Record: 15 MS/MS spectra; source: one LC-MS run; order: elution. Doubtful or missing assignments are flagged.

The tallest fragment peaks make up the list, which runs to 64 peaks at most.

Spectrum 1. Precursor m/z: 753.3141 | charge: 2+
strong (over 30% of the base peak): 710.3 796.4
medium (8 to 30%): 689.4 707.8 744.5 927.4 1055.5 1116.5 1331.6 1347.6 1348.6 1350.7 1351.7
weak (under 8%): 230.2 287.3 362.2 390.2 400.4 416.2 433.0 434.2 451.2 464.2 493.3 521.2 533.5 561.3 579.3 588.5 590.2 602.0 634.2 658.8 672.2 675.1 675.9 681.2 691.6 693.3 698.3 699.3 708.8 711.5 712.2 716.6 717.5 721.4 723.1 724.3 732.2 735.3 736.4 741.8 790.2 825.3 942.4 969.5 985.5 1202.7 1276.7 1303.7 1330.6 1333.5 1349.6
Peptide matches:
* [+229.1629]-C[+57.0215]MC[+57.0215]DMQFER (99%)
Intensity explained: 64% | Precursor neutral mass: 1504.614 Da
Identified fragments:
* 287.3 = y2-NH3
* 362.2 = a1
* 390.2 = b1
* 434.2 = y3-NH3
* 451.2 = y3
* 521.2 = b2
* 561.3 = y4-H2O
* 579.3 = y4
* 681.2 = b3
* 693.3 = y5-NH3
* 710.3 = y5
* 711.5 = y5 isotope
* 744.5 = precursor-H2O 2+
* 796.4 = b4
* 825.3 = y6
* 927.4 = b5
* 985.5 = y7
* 1055.5 = b6
* 1116.5 = y8
* 1202.7 = b7
* 1331.6 = b8

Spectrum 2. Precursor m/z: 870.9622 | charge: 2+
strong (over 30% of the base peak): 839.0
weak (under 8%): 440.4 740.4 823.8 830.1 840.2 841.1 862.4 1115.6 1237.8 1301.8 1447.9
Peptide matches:
* [+229.1629]-PISVNSSQM[+15.9949]IYTR (90%)
Intensity explained: 3% | Precursor neutral mass: 1739.910 Da
Identified fragments:
* 440.4 = b2
* 740.4 = b5
* 1447.9 = b11-H2O

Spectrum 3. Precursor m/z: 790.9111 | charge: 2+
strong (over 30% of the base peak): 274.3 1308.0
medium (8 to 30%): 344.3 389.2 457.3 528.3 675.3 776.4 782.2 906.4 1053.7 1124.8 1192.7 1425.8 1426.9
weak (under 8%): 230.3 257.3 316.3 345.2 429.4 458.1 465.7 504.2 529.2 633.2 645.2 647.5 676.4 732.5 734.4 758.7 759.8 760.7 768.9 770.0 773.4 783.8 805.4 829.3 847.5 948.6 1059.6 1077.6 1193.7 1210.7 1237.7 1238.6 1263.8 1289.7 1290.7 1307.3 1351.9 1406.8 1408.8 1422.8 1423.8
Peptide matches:
* [+229.1629]-NIAFTATEDDVR (99%)
Intensity explained: 63% | Precursor neutral mass: 1579.808 Da
Identified fragments:
* 274.3 = y2
* 316.3 = a1
* 344.3 = b1
* 389.2 = y3
* 429.4 = a2
* 457.3 = b2
* 458.1 = b2 isotope
* 504.2 = y4
* 528.3 = b3
* 529.2 = b3 isotope
* 675.3 = b4
* 676.4 = b4 isotope
* 734.4 = y6
* 758.7 = b5-H2O
* 776.4 = b5
* 782.2 = precursor-H2O 2+
* 805.4 = y7
* 847.5 = b6
* 906.4 = y8
* 948.6 = b7
* 1053.7 = y9
* 1059.6 = b8-H2O
* 1077.6 = b8
* 1124.8 = y10
* 1192.7 = b9
* 1193.7 = b9 isotope
* 1237.7 = y11
* 1238.6 = y11 isotope
* 1289.7 = b10-H2O
* 1406.8 = b11

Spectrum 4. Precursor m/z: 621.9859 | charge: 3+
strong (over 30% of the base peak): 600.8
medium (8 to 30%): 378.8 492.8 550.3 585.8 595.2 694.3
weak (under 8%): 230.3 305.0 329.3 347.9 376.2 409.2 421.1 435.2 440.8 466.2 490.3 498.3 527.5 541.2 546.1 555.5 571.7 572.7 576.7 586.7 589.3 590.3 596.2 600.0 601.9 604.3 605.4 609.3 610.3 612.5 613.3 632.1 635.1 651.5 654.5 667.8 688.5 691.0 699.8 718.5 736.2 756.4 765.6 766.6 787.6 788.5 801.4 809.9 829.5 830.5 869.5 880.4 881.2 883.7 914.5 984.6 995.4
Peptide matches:
* [+229.1629]-HLEFLDN[+0.9840]AVEGYAR (99%)
Intensity explained: 42% | Precursor neutral mass: 1862.936 Da
Identified fragments:
* 378.8 = b4 2+
* 409.2 = y3
* 435.2 = b5 2+
* 440.8 = y8 2+
* 466.2 = y4
* 492.8 = b6 2+
* 498.3 = y9 2+
* 550.3 = b7 2+
* 585.8 = b8 2+
* 595.2 = y5
* 596.2 = y5 isotope
* 609.3 = b3
* 694.3 = y6
* 699.8 = b10 2+
* 756.4 = b4
* 869.5 = b5
* 880.4 = y8
* 881.2 = y8 isotope
* 984.6 = b6
* 995.4 = y9

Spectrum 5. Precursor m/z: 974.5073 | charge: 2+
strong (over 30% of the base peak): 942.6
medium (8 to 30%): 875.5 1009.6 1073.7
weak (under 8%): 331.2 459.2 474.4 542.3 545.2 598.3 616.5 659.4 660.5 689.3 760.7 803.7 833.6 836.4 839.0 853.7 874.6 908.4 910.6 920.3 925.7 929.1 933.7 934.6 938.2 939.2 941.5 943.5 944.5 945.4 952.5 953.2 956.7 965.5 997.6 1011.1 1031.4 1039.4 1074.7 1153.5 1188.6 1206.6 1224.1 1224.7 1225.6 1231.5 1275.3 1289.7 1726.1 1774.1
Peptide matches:
* [+229.1629]-TQTVTN[+0.9840]GVSYM[+15.9949]FVVR (98%)
Intensity explained: 22% | Precursor neutral mass: 1947.000 Da
Identified fragments:
* 659.4 = b4
* 660.5 = b4 isotope
* 875.5 = b6
* 965.5 = precursor-H2O 2+
* 1073.7 = y9
* 1074.7 = y9 isotope
* 1188.6 = y10

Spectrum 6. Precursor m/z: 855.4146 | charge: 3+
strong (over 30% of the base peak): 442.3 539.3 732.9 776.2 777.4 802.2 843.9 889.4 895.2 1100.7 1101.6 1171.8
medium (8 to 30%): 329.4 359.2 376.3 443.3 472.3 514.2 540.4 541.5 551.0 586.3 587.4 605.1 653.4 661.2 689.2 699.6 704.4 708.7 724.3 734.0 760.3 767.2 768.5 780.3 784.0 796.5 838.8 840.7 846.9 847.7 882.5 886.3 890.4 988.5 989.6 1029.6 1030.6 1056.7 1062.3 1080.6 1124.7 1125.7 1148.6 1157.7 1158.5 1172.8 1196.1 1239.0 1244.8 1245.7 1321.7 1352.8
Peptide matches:
* [+229.1629]-VLPNNDFAGSN[+0.9840]GC[+57.0215]VIGNDSDLR (90%)
Intensity explained: 58% | Precursor neutral mass: 2563.222 Da
Identified fragments:
* 329.4 = b1
* 442.3 = b2
* 443.3 = b2 isotope
* 472.3 = y4-H2O
* 539.3 = b3
* 540.4 = b3 isotope
* 653.4 = b4
* 661.2 = y12 2+
* 704.4 = y13 2+
* 708.7 = b12 2+
* 732.9 = y14 2+
* 768.5 = y15 2+
* 776.2 = y7
* 777.4 = y7 isotope
* 882.5 = b6
* 889.4 = y8
* 890.4 = y8 isotope
* 895.2 = b15 2+
* 988.5 = y9
* 989.6 = y9 isotope
* 1029.6 = b7
* 1030.6 = b7 isotope
* 1062.3 = y20 2+
* 1100.7 = b8
* 1101.6 = b8 isotope
* 1148.6 = y10
* 1157.7 = b9
* 1244.8 = b10
* 1245.7 = b10 isotope

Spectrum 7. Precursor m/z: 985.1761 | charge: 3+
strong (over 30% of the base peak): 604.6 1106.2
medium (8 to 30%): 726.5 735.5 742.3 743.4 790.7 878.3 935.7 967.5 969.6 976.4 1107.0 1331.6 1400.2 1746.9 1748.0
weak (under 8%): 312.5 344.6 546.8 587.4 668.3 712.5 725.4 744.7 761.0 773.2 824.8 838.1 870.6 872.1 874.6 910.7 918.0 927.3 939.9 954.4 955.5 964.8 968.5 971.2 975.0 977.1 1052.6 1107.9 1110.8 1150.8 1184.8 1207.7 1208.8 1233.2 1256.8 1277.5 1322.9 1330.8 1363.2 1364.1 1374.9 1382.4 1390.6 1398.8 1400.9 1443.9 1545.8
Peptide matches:
* [+229.1629]-NVYEK[+229.1629]DPFQC[+57.0215]LDQDGVGQ[+0.9840]LIR (85%)
Intensity explained: 47% | Precursor neutral mass: 2952.506 Da
Identified fragments:
* 587.4 = y5
* 604.6 = b6 2+
* 725.4 = y7-H2O
* 726.5 = b8 2+ or y7-NH3
* 735.5 = b4
* 743.4 = y7
* 790.7 = b9 2+
* 870.6 = b10 2+
* 969.6 = y9-NH3
* 976.4 = b12-NH3 2+
* 1106.2 = b14 2+
* 1207.7 = b6
* 1208.8 = b6 isotope
* 1277.5 = b18 2+
* 1746.9 = y15
* 1748.0 = y15 isotope

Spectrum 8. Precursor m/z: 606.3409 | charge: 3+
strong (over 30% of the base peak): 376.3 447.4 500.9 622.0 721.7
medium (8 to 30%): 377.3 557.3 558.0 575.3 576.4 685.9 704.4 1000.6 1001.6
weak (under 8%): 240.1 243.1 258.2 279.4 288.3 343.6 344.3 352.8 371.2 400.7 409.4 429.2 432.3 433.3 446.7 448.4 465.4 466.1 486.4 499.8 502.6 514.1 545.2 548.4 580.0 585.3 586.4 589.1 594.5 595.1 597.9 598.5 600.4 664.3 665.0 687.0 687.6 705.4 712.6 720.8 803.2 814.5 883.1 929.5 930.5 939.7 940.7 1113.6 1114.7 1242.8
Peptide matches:
* [+229.1629]-LNDLEDALQ[+0.9840]QAK[+229.1629] (98%)
Intensity explained: 77% | Precursor neutral mass: 1816.001 Da
Identified fragments:
* 288.3 = y3 2+
* 352.8 = y4 2+
* 376.3 = y1
* 377.3 = y1 isotope
* 409.4 = y5 2+
* 447.4 = y2
* 448.4 = y2 isotope
* 465.4 = b6 2+
* 500.9 = b7 2+
* 557.3 = b8 2+ or y3-H2O
* 575.3 = y3
* 576.4 = y3 isotope
* 622.0 = b9 2+
* 685.9 = b10 2+
* 704.4 = y4
* 705.4 = y4 isotope
* 712.6 = b11-H2O 2+
* 721.7 = b11 2+
* 814.5 = b5
* 929.5 = b6
* 1000.6 = b7
* 1113.6 = b8
* 1114.7 = b8 isotope
* 1242.8 = b9

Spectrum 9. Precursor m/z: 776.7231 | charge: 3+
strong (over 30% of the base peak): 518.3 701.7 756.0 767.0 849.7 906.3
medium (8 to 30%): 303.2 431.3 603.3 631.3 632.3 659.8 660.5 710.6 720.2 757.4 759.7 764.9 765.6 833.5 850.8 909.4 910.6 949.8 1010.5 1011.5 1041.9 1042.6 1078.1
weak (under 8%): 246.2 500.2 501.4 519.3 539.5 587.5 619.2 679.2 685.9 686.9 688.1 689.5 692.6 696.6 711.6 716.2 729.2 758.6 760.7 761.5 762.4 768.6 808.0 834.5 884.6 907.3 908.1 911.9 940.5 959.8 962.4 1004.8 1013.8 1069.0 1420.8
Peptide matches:
* [+229.1629]-M[+15.9949]GGQTLEDQLTMFLSQGAR (99%)
Intensity explained: 54% | Precursor neutral mass: 2327.147 Da
Identified fragments:
* 246.2 = y2
* 303.2 = y3
* 431.3 = y4
* 500.2 = y5-H2O
* 518.3 = y5
* 519.3 = y5 isotope
* 603.3 = b9 2+
* 631.3 = y6
* 659.8 = b10 2+
* 701.7 = b11-H2O 2+
* 710.6 = b11 2+
* 720.2 = b5
* 767.0 = b12-H2O 2+
* 833.5 = b6
* 834.5 = b6 isotope
* 849.7 = b13 2+
* 906.3 = b14 2+
* 909.4 = y8
* 910.6 = y16-H2O 2+
* 940.5 = b15-H2O 2+
* 949.8 = b15 2+
* 962.4 = b7
* 1010.5 = y9
* 1011.5 = y9 isotope
* 1013.8 = b16 2+
* 1041.9 = b17 2+

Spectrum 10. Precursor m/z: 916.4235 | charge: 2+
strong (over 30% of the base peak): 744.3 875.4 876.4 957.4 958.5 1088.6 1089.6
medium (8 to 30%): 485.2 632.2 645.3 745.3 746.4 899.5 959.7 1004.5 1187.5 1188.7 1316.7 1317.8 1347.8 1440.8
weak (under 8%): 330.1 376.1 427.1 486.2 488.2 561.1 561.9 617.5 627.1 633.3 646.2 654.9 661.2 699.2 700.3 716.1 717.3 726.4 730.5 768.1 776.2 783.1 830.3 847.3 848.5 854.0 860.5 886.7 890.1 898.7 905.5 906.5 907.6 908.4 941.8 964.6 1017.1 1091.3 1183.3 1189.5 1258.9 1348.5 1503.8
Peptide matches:
* AEEWEVMPDLFFYR (99%)
Intensity explained: 47% | Precursor neutral mass: 1830.832 Da
Identified fragments:
* 330.1 = b3
* 485.2 = y3
* 486.2 = y3 isotope
* 488.2 = a4
* 627.1 = b5-H2O
* 632.2 = y4
* 645.3 = b5
* 726.4 = b6-H2O
* 744.3 = b6
* 847.3 = a7
* 860.5 = y6
* 875.4 = b7
* 876.4 = b7 isotope
* 957.4 = y7
* 1088.6 = y8
* 1187.5 = y9
* 1316.7 = y10
* 1347.8 = b11

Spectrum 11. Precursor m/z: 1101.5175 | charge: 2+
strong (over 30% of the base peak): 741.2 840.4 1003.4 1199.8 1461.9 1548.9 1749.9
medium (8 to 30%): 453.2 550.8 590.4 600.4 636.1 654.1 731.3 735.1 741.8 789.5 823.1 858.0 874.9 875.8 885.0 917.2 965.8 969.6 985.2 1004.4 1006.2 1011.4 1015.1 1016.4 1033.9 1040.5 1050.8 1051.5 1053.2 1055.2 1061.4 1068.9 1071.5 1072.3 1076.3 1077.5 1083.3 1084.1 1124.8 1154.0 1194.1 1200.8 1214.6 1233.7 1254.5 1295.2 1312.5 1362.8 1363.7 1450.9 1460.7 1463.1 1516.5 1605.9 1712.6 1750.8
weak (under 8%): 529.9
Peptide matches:
* [+229.1629]-VNTDYFMVYVSGGSPSSY (90%)
Intensity explained: 49% | Precursor neutral mass: 2201.020 Da
Identified fragments:
* 453.2 = y4
* 741.2 = y8
* 840.4 = y9
* 969.6 = b6
* 1003.4 = y10
* 1004.4 = y10 isotope
* 1199.8 = b8
* 1200.8 = b8 isotope
* 1233.7 = y12
* 1362.8 = b9
* 1363.7 = b9 isotope
* 1461.9 = b10
* 1463.1 = b10 isotope
* 1548.9 = b11
* 1605.9 = b12
* 1749.9 = b14
* 1750.8 = b14 isotope

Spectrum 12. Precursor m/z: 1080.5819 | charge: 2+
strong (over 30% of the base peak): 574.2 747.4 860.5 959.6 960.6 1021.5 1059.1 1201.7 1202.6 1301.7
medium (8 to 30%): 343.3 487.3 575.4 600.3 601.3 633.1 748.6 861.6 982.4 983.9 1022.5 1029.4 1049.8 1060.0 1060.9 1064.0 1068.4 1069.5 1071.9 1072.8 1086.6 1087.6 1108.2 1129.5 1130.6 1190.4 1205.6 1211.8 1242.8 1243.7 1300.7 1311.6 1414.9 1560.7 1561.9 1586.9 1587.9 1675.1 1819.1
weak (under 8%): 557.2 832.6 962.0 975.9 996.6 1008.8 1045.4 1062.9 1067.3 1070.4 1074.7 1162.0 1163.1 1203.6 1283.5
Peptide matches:
* [+229.1629]-LGSLFLVN[+0.9840]SFYDNATLR (98%)
Intensity explained: 42% | Precursor neutral mass: 2159.149 Da
Identified fragments:
* 343.3 = b1
* 487.3 = b3
* 557.2 = y5-NH3
* 574.2 = y5
* 575.4 = y5 isotope
* 600.3 = b4
* 747.4 = b5
* 748.6 = b5 isotope
* 832.6 = a6
* 860.5 = b6
* 861.6 = b6 isotope
* 959.6 = b7
* 982.4 = y8-NH3
* 1074.7 = b8
* 1086.6 = y9
* 1201.7 = y10
* 1202.6 = y10 isotope
* 1283.5 = y11-NH3
* 1300.7 = y11
* 1560.7 = y13

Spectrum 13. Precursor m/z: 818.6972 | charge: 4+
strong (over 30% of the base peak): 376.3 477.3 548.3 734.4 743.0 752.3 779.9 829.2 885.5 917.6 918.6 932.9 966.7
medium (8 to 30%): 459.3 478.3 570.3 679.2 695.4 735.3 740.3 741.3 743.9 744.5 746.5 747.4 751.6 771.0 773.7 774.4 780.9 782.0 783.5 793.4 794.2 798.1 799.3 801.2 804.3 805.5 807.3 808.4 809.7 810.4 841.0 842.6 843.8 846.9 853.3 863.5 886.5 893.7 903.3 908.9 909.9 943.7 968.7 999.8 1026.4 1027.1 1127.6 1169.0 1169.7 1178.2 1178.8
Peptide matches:
* [+229.1629]-VLAAYGLPGGQTEVALNPEQ[+0.9840]AVEWATK[+229.1629] (45%)
* [+229.1629]-VLAAYGLPGGQTEVALN[+0.9840]PEQAVEWATK[+229.1629] (40%)
Precursor neutral mass: 3270.760 Da
Identified fragments (first sequence):
* 376.3 = y1
* 459.3 = y2-H2O or b7 2+
* 477.3 = y2
* 478.3 = y2 isotope
* 548.3 = y3
* 734.4 = y4
* 735.3 = y4 isotope
* 747.4 = b5
* 793.4 = b14 2+
* 829.2 = b15 2+
* 863.5 = y5
* 885.5 = b16 2+
* 893.7 = y14 2+
* 917.6 = b7
* 918.6 = b7 isotope
* 1178.2 = y20 2+

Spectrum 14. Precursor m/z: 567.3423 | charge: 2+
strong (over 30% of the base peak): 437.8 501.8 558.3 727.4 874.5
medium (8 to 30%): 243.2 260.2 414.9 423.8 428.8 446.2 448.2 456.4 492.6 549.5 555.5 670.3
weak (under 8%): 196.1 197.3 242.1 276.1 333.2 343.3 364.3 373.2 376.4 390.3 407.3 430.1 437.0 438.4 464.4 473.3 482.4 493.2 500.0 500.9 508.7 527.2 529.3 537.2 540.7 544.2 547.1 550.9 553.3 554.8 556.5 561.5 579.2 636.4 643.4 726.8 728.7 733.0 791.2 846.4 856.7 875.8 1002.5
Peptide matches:
* [+229.1629]-ILVDGFQL (99%)
Intensity explained: 44% | Precursor neutral mass: 1132.670 Da
Identified fragments:
* 242.1 = y2-H2O
* 243.2 = y2-NH3
* 260.2 = y2
* 343.3 = b1
* 438.4 = b2-H2O
* 446.2 = y4-H2O
* 456.4 = b2
* 555.5 = b3
* 556.5 = b3 isotope
* 558.3 = precursor-H2O 2+
* 579.2 = y5
* 670.3 = b4
* 727.4 = b5
* 874.5 = b6
* 1002.5 = b7

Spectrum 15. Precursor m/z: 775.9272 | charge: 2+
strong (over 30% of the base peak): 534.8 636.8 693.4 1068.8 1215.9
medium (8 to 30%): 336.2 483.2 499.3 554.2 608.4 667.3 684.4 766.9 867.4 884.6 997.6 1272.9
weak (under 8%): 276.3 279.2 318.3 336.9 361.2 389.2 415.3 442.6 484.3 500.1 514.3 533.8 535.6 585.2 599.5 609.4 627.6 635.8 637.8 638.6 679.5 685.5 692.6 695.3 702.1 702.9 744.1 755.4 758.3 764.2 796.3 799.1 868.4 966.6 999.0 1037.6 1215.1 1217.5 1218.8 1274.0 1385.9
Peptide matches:
* [+229.1629]-NAVAVAELAFGLM[+15.9949] (99%)
Intensity explained: 50% | Precursor neutral mass: 1549.840 Da
Identified fragments:
* 279.2 = y2
* 336.2 = y3
* 483.2 = y4
* 484.3 = y4 isotope
* 514.3 = b3
* 554.2 = y5
* 585.2 = b4
* 667.3 = y6
* 684.4 = b5
* 685.5 = b5 isotope
* 755.4 = b6
* 766.9 = precursor-H2O 2+
* 796.3 = y7
* 867.4 = y8
* 868.4 = y8 isotope
* 884.6 = b7
* 966.6 = y9
* 997.6 = b8
* 1037.6 = y10
* 1068.8 = b9
* 1215.9 = b10
* 1272.9 = b11
* 1274.0 = b11 isotope
* 1385.9 = b12

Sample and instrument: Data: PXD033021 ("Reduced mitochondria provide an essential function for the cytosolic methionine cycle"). In terms of species, the sample is from Paratrimastix pyriformis. Sample conditions: material: cells; tmt channels: differential centrifugation subcellular fractions (LOPIT). The peptides come from proteins digested with trypsin. Fragmentation by CID; spectra measured on Orbitrap Fusion. Fragment masses are of low resolution, good to about 0.5 m/z.